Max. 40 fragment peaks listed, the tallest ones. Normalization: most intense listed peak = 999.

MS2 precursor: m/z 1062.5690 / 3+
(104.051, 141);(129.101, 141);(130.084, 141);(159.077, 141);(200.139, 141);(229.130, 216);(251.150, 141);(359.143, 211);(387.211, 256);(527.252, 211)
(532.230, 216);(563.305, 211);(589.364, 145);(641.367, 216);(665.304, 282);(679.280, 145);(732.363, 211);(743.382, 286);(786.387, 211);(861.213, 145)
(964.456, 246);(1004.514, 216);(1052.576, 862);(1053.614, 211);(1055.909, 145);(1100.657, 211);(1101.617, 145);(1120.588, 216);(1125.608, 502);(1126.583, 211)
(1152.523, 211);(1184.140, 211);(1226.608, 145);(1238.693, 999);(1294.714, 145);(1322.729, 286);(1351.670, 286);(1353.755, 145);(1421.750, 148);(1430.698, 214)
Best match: RGTQVVLAANDLPSINDVTYNELIEILSK
ID confidence: about even
Explained peaks: 130.084 y1-NH3; 527.252 int PSIND; 563.305 b11++; 589.364 y5; 641.367 b6; 1125.608 b11; 1238.693 b12; 1322.729 y11

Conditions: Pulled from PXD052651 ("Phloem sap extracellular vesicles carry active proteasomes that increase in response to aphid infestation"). The sample was prepared from Cucumis melo var. momordica. Recorded for this sample: material: phloem sap extracellular vesicles. Proteins were cut into peptides with trypsin. Data were collected on TripleTOF 5600.